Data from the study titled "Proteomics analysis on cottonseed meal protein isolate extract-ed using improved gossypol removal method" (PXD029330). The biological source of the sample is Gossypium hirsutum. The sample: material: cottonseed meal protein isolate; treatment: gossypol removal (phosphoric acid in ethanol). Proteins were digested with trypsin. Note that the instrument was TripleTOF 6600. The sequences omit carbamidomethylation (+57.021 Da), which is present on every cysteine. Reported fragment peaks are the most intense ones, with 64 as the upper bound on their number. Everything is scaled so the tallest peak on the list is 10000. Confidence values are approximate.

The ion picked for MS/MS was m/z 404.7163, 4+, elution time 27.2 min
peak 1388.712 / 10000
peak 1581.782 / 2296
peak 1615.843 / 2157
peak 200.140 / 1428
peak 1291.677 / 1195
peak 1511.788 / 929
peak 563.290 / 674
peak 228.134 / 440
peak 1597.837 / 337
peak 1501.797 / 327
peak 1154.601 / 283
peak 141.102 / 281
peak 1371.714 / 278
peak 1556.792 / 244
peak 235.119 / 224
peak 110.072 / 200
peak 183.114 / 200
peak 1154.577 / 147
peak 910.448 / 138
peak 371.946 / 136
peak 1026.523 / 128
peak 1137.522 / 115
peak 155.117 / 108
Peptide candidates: {"NLPHQVQVHPQYR": 0.90}
PTMs: none
Molecular formula: C72H110N24O19
Precursor mass error: -1.1 ppm
Precursor neutral mass: 1614.836 Da
Explained peaks:
mz,ion
110.072,immonium H
200.140,a2
228.134,b2
235.119,internal PH
563.290,y4
910.448,y7-NH3
1154.601,y9
1388.712,y11
1501.797,y12
1615.843,precursor